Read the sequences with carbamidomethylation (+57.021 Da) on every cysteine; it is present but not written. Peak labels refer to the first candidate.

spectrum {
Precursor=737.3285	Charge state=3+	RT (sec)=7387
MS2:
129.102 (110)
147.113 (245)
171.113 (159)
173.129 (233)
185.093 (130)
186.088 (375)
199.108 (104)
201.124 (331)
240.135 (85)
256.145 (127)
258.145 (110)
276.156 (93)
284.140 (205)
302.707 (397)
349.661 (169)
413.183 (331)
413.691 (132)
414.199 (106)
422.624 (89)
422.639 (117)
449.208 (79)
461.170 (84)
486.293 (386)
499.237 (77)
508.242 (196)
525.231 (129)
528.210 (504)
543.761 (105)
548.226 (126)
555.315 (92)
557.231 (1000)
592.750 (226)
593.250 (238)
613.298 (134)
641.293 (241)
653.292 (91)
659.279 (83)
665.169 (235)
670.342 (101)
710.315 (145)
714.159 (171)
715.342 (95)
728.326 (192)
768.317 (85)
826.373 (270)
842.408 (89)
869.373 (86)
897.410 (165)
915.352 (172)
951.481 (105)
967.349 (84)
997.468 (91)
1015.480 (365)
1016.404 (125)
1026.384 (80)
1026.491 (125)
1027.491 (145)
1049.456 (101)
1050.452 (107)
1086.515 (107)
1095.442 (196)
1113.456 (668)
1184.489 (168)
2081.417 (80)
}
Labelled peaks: 129.102: y(1)-H2O, 147.113: y(1), 171.113: int. LG, 173.129: a(2), 185.093: int. SP, 186.088: int. GQ, 199.108: int. PT, 201.124: b(2), 256.145: int. PW-CO, 258.145: y(2)-H2O, 276.156: y(2), 284.140: int. PW, 413.183: int. PWE, 414.199: int. DLGQ, 461.170: int. PTM(ox)D, 486.293: y(4), 508.242: y(9)-H3PO4(2+), 525.231: y(9)-CH4SO(2+), 528.210: int. PWED, 543.761: y(10)-H3PO4(2+), 548.226: y(9)-H2O(2+), 555.315: y(5)-H3PO4, 557.231: y(9)(2+), 592.750: y(10)(2+), 593.250: y(10)(2+) 13C, 613.298: b(5), 641.293: int. PWEDL, 653.292: y(5), 670.342: y(6)-H3PO4, 710.315: b(6)-H2O, 728.326: b(6), 768.317: y(6), 915.352: y(7), 1015.480: y(9)-H3PO4, 1016.404: y(8), 1026.491: b(9), 1027.491: b(9) 13C, 1049.456: y(9)-CH4SO, 1050.452: y(9)-CH4SO 13C, 1086.515: y(10)-H3PO4, 1095.442: y(9)-H2O, 1113.456: y(9), 1184.489: y(10)
First choice: LSPWEDLGQAPTM(ox)DS(ph)PLEK
P(correct): 99%
Elemental formula: C93H145N22O36PS
Mass error: -0.6 ppm
Share of listed intensity explained: 76%
Backbone bonds with an ion: 12 of 18
Source protein: Phospholipid phosphatase-related protein type 2 (PLPPR2, Q96GM1)
Stretches of unproven order: L1-S2, P3-E5, L7-Q9, P16-L17

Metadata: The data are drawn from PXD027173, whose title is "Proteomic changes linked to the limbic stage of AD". Taxon: Homo sapiens. Experimental condition: material: brain tissue, hippocampal formation; clinical group: Alzheimer's disease (Braak stage III-IV); extract: Fe(III)-IMAC phosphopeptide enrichment. The protein sample was treated with trypsin for digestion. The mass spectrometer used was Q Exactive HF, with HCD as the fragmentation method.